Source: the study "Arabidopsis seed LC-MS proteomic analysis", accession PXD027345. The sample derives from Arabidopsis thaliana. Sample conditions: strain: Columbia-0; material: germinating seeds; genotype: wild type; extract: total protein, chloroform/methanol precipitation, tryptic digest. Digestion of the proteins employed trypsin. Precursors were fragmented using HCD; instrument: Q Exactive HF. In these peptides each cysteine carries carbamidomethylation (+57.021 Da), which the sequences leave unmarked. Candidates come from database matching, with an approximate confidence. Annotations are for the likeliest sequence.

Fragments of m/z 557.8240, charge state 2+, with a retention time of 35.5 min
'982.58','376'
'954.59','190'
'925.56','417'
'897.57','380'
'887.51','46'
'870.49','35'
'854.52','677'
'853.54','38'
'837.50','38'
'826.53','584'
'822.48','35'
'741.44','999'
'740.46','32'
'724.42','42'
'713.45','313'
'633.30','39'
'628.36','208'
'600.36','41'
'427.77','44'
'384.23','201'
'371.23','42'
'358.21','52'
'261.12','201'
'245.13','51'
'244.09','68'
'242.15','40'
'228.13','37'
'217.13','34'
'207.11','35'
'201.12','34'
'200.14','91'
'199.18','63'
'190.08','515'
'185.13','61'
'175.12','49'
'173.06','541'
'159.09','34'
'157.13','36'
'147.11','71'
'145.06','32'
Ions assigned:
y2 +GN: 190.08
y3 +A: 261.12
y8: 887.51
b2 +NL: 228.13
b3 +R: 384.23
b5 +PF: 628.36
b6 +L: 741.44
b6++: 371.23
b7 +I: 854.52
b7++: 427.77
b8 +A: 925.56
b9 +G: 982.58
y2-NH3: 173.06
y3-NH3: 244.09
y8-NH3: 870.49
b6-NH3: 724.42
b7-NH3: 837.50
a2: 200.14
a5: 600.36
a6: 713.45
a7: 826.53
a8: 897.57
a9: 954.59
internal IA-CO: 157.13
internal IA: 185.13
internal PF-CO: 217.13
internal IAG: 242.15
internal PF: 245.13
internal PFL: 358.21
What it could be: {"NLRPFLIAGN": "almost certain"}
Chemical formula: C51H83N15O13; Theoretical neutral mass: 1113.6295 Da; Precursor error: +3.6 ppm; Matched intensity: 93%; Cleavages seen: 7 of 9; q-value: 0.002; From protein: 12S seed storage protein CRB (CRB, P15456); Position in protein: 180-189; Protein's organism: Arabidopsis thaliana; Termini: one end was not made by the enzyme; Order not shown by the fragments: N1-L2, P4-F5